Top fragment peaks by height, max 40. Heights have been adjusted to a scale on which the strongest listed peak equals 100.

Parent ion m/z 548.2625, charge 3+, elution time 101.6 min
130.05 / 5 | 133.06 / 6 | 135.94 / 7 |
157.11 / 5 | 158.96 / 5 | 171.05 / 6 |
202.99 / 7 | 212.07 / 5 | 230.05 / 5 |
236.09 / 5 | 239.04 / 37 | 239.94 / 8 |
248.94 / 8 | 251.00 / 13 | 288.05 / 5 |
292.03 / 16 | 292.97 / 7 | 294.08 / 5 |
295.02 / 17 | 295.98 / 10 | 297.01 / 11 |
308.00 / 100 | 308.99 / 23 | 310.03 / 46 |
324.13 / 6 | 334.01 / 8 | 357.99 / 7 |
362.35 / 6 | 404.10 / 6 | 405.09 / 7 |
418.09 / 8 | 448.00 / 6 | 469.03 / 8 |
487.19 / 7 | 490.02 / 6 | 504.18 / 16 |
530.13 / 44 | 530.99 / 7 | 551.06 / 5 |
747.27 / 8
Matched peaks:
418.09  b4
202.99  b2
404.10  y3-18
130.05  y1-17
Leading candidate: MANTWVEFLEQM[+15.9949]K (90%)
Modifications: oxidation on M12
Molecular formula: C73H111N17O22S2
Theoretical neutral mass: 1641.7531 Da
Mass error: +7.6 ppm
Cleavages seen: 2 of 12
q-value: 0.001
Stretches of unproven order: M1-A2, N3-T4, W5-K13

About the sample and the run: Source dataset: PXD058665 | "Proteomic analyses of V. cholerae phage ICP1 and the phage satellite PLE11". The study covers Vibrio cholerae O1 biovar El Tor str. N16961 and Vibrio phage ICP1_2006_E. Sample details: strain: ICP1_2006_Dha_E deltaCRISPR deltacas2-3; material: purified ICP1 virions; genotype: PLE-negative host; treatment: infection with ICP1_2006_Dha_E deltaCRISPR deltacas2-3 at MOI 2.5. Proteins were digested with trypsin. Fragmentation was carried out by HCD, with Orbitrap Fusion Lumos as the instrument. Low-resolution MS/MS; allow 0.5 m/z on fragment masses.